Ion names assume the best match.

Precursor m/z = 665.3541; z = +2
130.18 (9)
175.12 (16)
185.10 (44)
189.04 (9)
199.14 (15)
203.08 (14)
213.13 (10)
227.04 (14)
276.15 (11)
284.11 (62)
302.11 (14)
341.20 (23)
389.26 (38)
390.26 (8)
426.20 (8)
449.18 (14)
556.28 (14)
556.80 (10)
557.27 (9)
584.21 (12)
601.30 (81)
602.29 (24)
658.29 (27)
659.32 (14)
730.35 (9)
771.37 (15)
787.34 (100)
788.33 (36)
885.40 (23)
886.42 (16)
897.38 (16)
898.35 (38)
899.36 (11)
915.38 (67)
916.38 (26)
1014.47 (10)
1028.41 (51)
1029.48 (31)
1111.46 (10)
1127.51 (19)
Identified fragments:
276.15 y2
389.26 y3
601.30 y5
730.35 y6
787.34 y7
915.38 y8
1028.41 y9
1127.51 y10
203.08 b2
302.11 b3
584.21 y5-NH3
897.38 y8-H2O
898.35 y8-NH3
449.18 y8-H2O^2
185.10 b2-H2O
284.11 b3-H2O
175.12 y1 or a2
390.26 y3 iso1
602.29 y5 iso1
788.33 y7 iso1
899.36 y8-NH3 iso1
916.38 y8 iso1
1029.48 y9 iso1
First choice: TTVIQGEPDITR (confidence 0.99)
Modifications: none
Formula: C56H96N16O21
Monoisotopic mass: 1328.6936 Da
Error: +0.0 ppm
Bond coverage: 8 of 11
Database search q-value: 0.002
Taxon: Trichodesmium erythraeum
Termini: one end was not made by the enzyme

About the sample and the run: Sample: Trichodesmium erythraeum IMS101. Sample conditions: strain: IMS101. The digesting enzyme was trypsin. The mass spectrometer was Orbitrap Fusion. Fragments were measured at unit resolution, so match them within 0.5 m/z.